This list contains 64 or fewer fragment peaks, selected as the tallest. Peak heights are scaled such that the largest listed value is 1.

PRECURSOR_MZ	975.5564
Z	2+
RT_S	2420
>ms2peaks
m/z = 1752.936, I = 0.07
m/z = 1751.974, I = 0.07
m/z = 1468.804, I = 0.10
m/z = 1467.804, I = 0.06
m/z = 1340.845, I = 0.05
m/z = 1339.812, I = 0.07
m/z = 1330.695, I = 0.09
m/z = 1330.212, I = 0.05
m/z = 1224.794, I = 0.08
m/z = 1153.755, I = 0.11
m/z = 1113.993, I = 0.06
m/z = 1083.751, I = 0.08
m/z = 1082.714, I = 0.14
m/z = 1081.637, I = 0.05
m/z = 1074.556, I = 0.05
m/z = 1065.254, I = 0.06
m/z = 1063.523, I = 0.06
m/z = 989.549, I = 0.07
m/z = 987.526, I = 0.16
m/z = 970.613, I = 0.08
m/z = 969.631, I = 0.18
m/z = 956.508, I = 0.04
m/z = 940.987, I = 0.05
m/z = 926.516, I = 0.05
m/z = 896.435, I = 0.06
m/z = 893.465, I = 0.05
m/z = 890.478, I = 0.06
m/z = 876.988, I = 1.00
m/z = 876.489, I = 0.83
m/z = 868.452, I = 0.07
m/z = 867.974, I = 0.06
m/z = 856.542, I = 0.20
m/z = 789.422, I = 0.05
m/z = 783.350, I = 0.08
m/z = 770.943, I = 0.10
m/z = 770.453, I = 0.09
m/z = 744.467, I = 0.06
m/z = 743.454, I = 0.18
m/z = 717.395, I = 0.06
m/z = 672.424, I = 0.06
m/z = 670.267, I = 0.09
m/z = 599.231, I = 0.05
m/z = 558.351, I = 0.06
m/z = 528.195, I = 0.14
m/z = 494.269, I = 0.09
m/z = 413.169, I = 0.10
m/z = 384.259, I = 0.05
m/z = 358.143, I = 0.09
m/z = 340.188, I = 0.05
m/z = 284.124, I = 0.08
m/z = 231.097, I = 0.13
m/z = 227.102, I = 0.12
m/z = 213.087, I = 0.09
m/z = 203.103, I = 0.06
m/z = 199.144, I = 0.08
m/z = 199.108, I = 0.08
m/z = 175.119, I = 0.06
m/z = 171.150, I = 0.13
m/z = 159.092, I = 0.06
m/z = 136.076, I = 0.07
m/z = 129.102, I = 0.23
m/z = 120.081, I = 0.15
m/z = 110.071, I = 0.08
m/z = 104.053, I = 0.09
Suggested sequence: VVPDAEDAALLLANVRGVK - high, 99%
Modified residues: none; Chemical formula: C86H148N24O27; Mass error: +1.9 ppm; Protein match: Uncharacterized protein (Amuc_0126, B2ULS6); Residues: 374-392; Protein's organism: Akkermansia muciniphila; Measured neutral mass: 1949.098 Da; Stretches of unproven order: P3-D4, A5-E6, N14-K19
Fragment annotation: 876.99 -> y17^2+i | 876.49 -> y17^2 | 129.10 -> y1-18 | 856.54 -> y8 | 743.45 -> y7 | 969.63 -> y9 | 1082.71 -> y10 | 528.20 -> int. PDAED | 171.15 -> a2 | 1153.76 -> y11 | 413.17 -> int. PDAE | 770.45 -> y15^2 | 284.12 -> int. PDA | 1224.79 -> y12 | 199.14 -> b2 | 1339.81 -> y13 | 1751.97 -> y17 | 672.42 -> y6 | 867.97 -> y17-17^2 | 599.23 -> int. PDAEDA

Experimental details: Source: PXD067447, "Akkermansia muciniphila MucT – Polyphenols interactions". This one is from Akkermansia muciniphila ATCC BAA-835. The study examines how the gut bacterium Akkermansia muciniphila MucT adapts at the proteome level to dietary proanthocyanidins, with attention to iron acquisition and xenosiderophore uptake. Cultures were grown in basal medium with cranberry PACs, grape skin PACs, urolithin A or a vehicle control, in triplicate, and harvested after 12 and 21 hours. Recorded for this sample: strain: MucT (ATCC BAA-835); material: cells; medium: basal medium; treatment: vehicle control; time: 12 h. The protein sample was treated with trypsin for digestion. Recorded with HCD fragmentation (instrument: Orbitrap Exploris 480).